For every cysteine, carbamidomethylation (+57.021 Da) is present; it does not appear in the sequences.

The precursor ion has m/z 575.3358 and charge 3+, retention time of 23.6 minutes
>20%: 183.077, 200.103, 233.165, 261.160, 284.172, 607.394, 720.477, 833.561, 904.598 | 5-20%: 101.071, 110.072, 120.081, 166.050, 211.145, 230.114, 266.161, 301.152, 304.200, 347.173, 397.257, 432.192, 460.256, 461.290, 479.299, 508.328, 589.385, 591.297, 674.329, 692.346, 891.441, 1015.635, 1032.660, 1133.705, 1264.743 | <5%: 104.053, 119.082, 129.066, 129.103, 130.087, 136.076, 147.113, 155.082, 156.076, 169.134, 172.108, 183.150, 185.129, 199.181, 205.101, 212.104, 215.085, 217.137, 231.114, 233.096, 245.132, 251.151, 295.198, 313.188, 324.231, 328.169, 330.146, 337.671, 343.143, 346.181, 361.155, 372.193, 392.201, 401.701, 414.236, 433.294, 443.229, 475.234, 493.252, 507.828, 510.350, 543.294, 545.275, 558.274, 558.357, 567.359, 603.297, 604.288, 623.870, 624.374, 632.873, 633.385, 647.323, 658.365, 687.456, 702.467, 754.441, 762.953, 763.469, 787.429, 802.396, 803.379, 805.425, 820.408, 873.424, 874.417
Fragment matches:
| m/z | ion |
|---|---|
| 147.113 | y1+ +K |
| 284.172 | y2+ +H |
| 397.257 | y3+ +L |
| 607.394 | y5+ +PL |
| 304.200 | y5++ |
| 720.477 | y6+ +L |
| 833.561 | y7+ +L |
| 904.598 | y8+ +A |
| 1032.660 | y9+ +Q |
| 1133.705 | y10+ +T |
| 567.359 | y10++ |
| 1264.743 | y11+ +M |
| 632.873 | y11++ |
| 762.953 | y13++ +FL |
| 200.103 | b2+ +AQ |
| 347.173 | b3+ +F |
| 460.256 | b4+ +L |
| 591.297 | b5+ +M |
| 692.346 | b6+ +T |
| 820.408 | b7+ +Q |
| 891.441 | b8+ +A |
| 129.103 | y1-H2O+ |
| 130.087 | y1-NH3+ |
| 266.161 | y2-H2O+ |
| 1015.635 | y9-NH3+ |
| 558.357 | y10-H2O++ |
| 623.870 | y11-H2O++ |
| 754.441 | y13-NH3++ |
| 183.077 | b2-NH3+ |
| 330.146 | b3-NH3+ |
| 443.229 | b4-NH3+ |
| 674.329 | b6-H2O+ |
| 802.396 | b7-H2O+ |
| 803.379 | b7-NH3+ |
| 873.424 | b8-H2O+ |
| 874.417 | b8-NH3+ |
| 172.108 | a2+ |
| 183.150 | internal LP-CO |
| 185.129 | internal AL |
| 205.101 | internal MT-CO |
| 211.145 | internal LP |
| 212.104 | internal TQ-H2O |
| 215.085 | internal MT-H2O |
| 217.137 | internal LM-CO |
| 230.114 | internal TQ |
| 233.096 | internal MT |
| 233.165 | internal FL-CO |
| 245.132 | internal LM |
| 251.151 | internal LH |
| 261.160 | internal FL |
| 301.152 | internal TQA |
| 313.188 | internal QAL |
| 324.231 | internal LLP |
| 328.169 | internal LMT-H2O |
| 343.143 | internal MTQ-H2O |
| 346.181 | internal LMT |
| 361.155 | internal MTQ |
| 392.201 | internal FLM |
| 414.236 | internal TQAL |
| 432.192 | internal MTQA |
| 461.290 | internal PLLH |
| 493.252 | internal FLMT |
| 101.071 | imm Q |
| 104.053 | imm M |
| 110.072 | imm H |
| 120.081 | imm F |
ID: AQFLMTQALLPLLHK [99%]
Mods: none
Theoretical neutral mass: 1722.9855 Da
Share of listed intensity explained: 85%
Bond coverage: 12 of 14
From protein: Oxidoreductase, short-chain dehydrogenase/reductase family (VC_1059, Q9KT46)
Position in protein: 127-141
Protein's organism: Vibrio cholerae
Measured neutral mass: 1722.986 Da
Order not shown by the fragments: A1-Q2, P11-L12

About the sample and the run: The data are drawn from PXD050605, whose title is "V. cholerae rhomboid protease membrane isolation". Sample from Vibrio cholerae O1 biovar El Tor str. N16961. Recorded for this sample: strain: N16961; material: membrane fraction; fraction: gel band 10. Peptides were produced with trypsin as the protease. Data acquired on Orbitrap Fusion Lumos.